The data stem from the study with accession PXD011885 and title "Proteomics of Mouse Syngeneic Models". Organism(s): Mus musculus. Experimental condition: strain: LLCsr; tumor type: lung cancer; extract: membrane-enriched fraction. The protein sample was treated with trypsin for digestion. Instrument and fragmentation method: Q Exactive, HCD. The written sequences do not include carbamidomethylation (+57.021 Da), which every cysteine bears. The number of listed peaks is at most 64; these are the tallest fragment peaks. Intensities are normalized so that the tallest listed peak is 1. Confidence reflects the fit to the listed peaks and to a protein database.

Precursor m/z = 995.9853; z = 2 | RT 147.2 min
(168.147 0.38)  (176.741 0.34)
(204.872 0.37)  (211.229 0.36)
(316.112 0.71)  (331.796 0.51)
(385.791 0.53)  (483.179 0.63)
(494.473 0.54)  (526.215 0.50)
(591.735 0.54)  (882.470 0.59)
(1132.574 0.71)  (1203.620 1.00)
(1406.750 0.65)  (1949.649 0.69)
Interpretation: EDAVEMLASYGLAYSLMK
Conf.: toss-up, 60%
Neutral mass: 1989.956 Da
Fragment ions:
(168.147 0.38)(?)  (176.741 0.34)(?)
(204.872 0.37)(?)  (211.229 0.36)(?)
(316.112 0.71)(b3)  (331.796 0.51)(?)
(385.791 0.53)(?)  (483.179 0.63)(?)
(494.473 0.54)(?)  (526.215 0.50)(b5-H2O)
(591.735 0.54)(?)  (882.470 0.59)(y8)
(1132.574 0.71)(y10)  (1203.620 1.00)(y11)
(1406.750 0.65)(?)  (1949.649 0.69)(?)